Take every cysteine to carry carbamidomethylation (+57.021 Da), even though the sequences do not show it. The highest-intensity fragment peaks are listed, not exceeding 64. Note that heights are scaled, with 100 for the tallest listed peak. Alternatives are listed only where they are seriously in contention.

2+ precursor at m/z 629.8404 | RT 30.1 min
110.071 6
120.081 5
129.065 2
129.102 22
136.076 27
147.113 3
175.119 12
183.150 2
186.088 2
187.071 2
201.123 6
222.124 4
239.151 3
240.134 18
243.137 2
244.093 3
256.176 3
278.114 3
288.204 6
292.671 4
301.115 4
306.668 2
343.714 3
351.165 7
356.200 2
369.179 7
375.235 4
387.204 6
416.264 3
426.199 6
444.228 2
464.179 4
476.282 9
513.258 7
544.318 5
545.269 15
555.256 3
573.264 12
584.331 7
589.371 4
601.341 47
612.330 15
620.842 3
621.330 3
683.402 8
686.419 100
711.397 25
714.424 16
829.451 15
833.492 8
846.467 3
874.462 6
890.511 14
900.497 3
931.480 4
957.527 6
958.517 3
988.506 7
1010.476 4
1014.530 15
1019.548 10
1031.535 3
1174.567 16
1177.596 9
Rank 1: [-18.0106]-EKEGFPITSLR
Est. probability: 0.70
Lower-ranked matches: anything else (0.30)
Precursor neutral mass: 1257.666 Da
Ion assignments:
imm F: 120.081
y1: 175.119
b2-H2O: 222.124
b2: 240.134
y2: 288.204
y6++: 343.714
b3-H2O: 351.165
b3: 369.179
y3: 375.235
b4: 426.199
y4: 476.282
a5: 545.269
b5-H2O: 555.256
b5: 573.264
y5: 589.371
prec-H2O++: 620.842
prec-NH3++: 621.330
y6: 686.419
y7: 833.492
y8: 890.511
y9: 1019.548

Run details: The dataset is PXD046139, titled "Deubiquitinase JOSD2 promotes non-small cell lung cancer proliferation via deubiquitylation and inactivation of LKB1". Sample species: Homo sapiens. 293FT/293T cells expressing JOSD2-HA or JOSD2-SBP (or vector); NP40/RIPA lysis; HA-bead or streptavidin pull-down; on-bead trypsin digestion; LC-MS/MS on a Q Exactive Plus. The sample: material: cell lysate affinity pull-down. The proteins had been digested by trypsin. MS/MS on Q Exactive Plus, fragmentation by HCD.